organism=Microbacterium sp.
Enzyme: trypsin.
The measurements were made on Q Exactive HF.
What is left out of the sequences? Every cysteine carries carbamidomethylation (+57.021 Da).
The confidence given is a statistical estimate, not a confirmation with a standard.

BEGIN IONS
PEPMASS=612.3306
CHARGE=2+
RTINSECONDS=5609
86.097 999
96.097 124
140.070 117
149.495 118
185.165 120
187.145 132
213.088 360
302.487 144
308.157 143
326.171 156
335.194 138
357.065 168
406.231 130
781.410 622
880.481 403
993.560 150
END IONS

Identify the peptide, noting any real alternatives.
ETLVDFLASTK, 99%

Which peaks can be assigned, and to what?
335.194 (y3), 406.231 (y4), 781.410 (y7), 880.481 (y8), 993.560 (y9), 213.088 (b2-H2O), 326.171 (b3-H2O), 86.097 (Imm-L/I)

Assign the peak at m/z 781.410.
mz=781.410; ion=y7; description=the last 7 residues (DFLASTK), charge 1+

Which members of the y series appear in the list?
y3, y4, y7, y8 and y9.